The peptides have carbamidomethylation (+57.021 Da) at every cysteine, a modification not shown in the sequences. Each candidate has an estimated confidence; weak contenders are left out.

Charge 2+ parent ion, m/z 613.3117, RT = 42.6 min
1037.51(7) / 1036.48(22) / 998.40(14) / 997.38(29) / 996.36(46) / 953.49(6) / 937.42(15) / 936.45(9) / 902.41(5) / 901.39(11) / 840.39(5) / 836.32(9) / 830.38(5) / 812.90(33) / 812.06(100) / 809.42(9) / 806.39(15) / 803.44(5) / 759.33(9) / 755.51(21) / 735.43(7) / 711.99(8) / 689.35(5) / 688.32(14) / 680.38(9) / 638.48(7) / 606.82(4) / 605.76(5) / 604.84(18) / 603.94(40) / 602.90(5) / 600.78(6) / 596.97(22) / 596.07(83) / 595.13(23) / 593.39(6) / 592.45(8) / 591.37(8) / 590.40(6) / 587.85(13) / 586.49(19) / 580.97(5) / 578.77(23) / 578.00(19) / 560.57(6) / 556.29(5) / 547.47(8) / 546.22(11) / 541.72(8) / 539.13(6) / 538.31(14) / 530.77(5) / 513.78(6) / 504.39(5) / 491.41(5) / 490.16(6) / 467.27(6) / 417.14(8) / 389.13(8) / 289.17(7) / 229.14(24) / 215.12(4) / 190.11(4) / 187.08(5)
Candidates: {"GPAVAAAAAEGAVGN": "secure, 98%"}
Modified residues: none; Theoretical neutral mass: 1224.6099 Da; Error: -0.8 ppm; Share of listed intensity explained: 24%; Backbone bonds with an ion: 8 of 14; Measured neutral mass: 1224.609 Da; Order not shown by the fragments: G1-V4, G11-A12, G14-N15
Peak labels:
y2 190.11
y3 289.17
y5 417.14
y6 546.22
y8 688.32
y9 759.33
y10 830.38
y11 901.39
b6 467.27
b7 538.31
b9 680.38
b10 809.42
b12 937.42
b13 1036.48
b8-18 591.37
p-18^2 603.94
b7 isotope 539.13
y8 isotope 689.35
y11 isotope 902.41
b13 isotope 1037.51

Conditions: Peptides were generated by digestion with trypsin. Fragmentation | CID. Fragments were measured at unit resolution, so match them within 0.5 m/z.